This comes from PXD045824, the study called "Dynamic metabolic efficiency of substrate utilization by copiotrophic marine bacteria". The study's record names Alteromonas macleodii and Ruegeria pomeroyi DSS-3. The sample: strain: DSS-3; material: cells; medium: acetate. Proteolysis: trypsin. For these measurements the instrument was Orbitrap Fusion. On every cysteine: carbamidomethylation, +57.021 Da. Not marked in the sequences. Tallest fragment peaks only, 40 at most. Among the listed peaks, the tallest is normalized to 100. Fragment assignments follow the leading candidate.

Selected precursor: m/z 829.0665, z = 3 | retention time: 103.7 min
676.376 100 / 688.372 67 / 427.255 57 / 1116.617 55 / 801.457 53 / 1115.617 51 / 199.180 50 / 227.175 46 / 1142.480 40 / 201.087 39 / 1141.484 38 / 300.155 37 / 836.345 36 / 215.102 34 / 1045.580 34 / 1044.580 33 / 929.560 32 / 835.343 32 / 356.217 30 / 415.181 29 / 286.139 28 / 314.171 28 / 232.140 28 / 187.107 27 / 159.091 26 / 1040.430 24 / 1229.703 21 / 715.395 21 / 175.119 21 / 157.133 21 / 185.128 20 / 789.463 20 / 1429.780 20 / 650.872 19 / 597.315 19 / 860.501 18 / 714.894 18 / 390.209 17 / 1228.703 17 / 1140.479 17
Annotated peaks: y1 (175.119); y6 (676.376); y7 (789.463); y8 (860.501); immonium W (159.091)
Call: ISANYEKDGQSMDWAIPVAYAR [60%]
Precursor neutral mass: 2484.178 Da
Likely co-fragmented peptide: LIEALADKLGAAVGASR, charge 2, m/z 827.98; its peaks: b2 (227.175); b3 (356.217); y4 (390.209); b4 (427.255); y8 (688.372); y9 (801.457); y11 (1044.580); y12 (1115.617); y13 (1228.703)